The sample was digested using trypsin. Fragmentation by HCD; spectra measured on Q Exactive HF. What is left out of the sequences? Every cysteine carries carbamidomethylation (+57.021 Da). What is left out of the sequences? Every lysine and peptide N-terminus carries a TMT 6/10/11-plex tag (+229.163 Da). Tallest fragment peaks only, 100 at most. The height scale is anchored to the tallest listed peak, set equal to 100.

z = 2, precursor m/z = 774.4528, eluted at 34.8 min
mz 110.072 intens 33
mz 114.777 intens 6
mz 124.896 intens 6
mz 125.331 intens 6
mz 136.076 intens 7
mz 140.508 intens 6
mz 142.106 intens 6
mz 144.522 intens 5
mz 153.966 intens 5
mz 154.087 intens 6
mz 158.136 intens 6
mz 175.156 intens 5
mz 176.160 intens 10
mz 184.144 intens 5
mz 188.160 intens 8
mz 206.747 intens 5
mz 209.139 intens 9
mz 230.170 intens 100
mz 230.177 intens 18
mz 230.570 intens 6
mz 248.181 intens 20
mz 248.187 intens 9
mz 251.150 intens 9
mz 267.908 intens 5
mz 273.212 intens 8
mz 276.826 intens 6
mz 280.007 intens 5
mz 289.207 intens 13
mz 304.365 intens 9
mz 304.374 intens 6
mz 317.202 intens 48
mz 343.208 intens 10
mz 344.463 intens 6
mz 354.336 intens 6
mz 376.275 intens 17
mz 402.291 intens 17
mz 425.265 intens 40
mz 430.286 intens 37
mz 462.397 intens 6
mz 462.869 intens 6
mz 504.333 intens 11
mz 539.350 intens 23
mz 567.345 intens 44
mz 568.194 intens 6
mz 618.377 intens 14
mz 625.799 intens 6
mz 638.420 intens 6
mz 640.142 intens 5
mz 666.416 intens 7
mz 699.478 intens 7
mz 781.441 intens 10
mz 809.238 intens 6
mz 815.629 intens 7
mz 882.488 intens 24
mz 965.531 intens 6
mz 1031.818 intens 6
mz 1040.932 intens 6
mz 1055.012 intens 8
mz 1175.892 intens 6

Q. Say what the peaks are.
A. y1 +K 376.28; y2 +Q 504.33; y3 +N 618.38; y4 +Y 781.44; y5 +T 882.49; b1 +S 317.20; b2 +L 430.29; b3 +H 567.35; b4 +V 666.42; a1 289.21; a2 402.29; a3 539.35; a4 638.42; internal-LH 251.15; imm(H) 110.07; imm(Y) 136.08; tag ion 230.17

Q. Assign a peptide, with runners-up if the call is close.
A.
* SLHVTYNQK (0.99)

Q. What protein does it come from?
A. Polyprenol dehydrogenase (DHRSX, Q8N5I4), residues 302 to 310.